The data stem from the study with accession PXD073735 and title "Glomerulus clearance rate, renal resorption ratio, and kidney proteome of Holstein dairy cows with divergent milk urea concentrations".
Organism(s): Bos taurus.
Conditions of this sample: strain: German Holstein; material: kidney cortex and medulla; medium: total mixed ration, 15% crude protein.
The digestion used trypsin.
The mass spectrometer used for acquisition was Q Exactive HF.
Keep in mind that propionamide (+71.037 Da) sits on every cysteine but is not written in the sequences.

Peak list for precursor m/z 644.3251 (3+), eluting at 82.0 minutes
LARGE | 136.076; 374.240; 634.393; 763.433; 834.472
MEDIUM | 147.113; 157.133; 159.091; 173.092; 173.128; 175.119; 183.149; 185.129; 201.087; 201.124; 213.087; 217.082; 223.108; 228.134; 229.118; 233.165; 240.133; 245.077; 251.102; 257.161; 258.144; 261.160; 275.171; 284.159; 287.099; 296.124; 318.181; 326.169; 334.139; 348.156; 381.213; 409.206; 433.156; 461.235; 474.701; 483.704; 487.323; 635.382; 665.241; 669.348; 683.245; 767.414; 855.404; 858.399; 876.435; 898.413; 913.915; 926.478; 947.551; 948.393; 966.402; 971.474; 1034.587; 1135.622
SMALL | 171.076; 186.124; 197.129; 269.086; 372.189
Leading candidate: YSTDESITSLAEFIVQK - 99%
Mods: none
Elemental formula: C86H135N19O31
Monoisotopic mass: 1929.9571 Da
Mass error: -1.9 ppm
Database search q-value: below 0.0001
Source protein: DnaJ heat shock protein family (Hsp40) member C13 (DNAJC13, A0AAA9SZH0)
Protein positions: 285-301
Taxon: Bos taurus
Measured neutral mass: 1929.953 Da
Annotated peaks:
136.08	imm. Y
147.11	y1
157.13	internal LA-CO
173.09	internal AE-CO
173.13	internal SI-CO
185.13	internal LA
201.09	internal AE
201.12	internal SI
217.08	internal TD
223.11	a2
228.13	internal VQ
233.17	internal FI-CO
245.08	internal DE
251.10	b2
257.16	y2-H2O
258.14	y2-NH3
261.16	internal FI
275.17	y2
334.14	b3-H2O
348.16	internal AEF
374.24	y3
433.16	internal STDE
461.24	internal LAEF
487.32	y4
634.39	y5
665.24	b6-H2O
683.25	b6
763.43	y6
834.47	y7
947.55	y8
966.40	b9-H2O
1034.59	y9
1135.62	y10